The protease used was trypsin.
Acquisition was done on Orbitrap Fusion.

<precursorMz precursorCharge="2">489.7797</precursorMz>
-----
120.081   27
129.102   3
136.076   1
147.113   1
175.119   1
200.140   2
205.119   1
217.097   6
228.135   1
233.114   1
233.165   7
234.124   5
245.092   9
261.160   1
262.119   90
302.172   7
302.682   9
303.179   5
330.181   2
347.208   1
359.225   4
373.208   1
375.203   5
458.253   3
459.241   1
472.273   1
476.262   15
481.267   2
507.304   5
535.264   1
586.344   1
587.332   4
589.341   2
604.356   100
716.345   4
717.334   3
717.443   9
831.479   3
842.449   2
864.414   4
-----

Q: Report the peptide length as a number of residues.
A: Its length is 8 residues.

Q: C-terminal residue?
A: K, that is, lysine.

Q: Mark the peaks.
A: y1 at 147.113 | y4 at 507.304 | y5 at 604.356 | y5++ at 302.682 | y6 at 717.443 | y6++ at 359.225 | y7 at 831.479 | b2 at 262.119 | b3 at 375.203 | y1-H2O at 129.102 | y5-NH3 at 587.332 | b2-NH3 at 245.092 | a2 at 234.124 | a3 at 347.208 | parent-NH3++ at 481.267 | int(NI-CO) at 200.140 | int(NI) at 228.135 | int(PGFR) at 458.253 | imm F at 120.081

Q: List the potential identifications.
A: FNIPGFRK
P(correct): 99%